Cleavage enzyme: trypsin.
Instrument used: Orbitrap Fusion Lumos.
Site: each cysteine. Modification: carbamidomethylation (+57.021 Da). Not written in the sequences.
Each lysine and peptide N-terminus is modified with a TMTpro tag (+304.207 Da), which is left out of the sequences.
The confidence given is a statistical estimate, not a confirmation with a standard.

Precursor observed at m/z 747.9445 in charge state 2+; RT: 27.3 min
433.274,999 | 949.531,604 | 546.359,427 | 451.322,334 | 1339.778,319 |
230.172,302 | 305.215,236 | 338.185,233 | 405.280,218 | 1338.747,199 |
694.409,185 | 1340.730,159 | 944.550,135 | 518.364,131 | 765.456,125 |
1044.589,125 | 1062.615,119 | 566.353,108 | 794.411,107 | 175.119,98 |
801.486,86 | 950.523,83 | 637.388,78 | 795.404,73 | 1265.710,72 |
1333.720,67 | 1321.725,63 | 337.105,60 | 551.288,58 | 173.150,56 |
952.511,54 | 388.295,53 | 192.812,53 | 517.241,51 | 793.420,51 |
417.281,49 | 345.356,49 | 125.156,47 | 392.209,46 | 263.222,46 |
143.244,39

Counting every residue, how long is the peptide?
The peptide has 9 residues.

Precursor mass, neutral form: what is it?
That works out to 1493.874 Da: (m/z − 1.00728) × 2.

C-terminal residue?
Lysine (K)

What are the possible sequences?
QLPSAGADK, confident

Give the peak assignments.
b1: 433.27
y7: 949.53
b2: 546.36
y1: 451.32
tag ion: 305.22
a1: 405.28
y4: 694.41
a2: 518.36
y8: 1062.62
y2: 566.35
b5: 801.49
y3: 637.39

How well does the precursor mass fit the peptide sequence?
Calculated m/z: 747.9422; error: +3.0 ppm.

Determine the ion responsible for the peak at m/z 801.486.
For m/z 801.486, the assignment is b5: the first 5 residues (QLPSA), charge 1+.

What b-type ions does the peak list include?
b1, b2 and b5.

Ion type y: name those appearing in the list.
y1, y2, y3, y4, y7 and y8.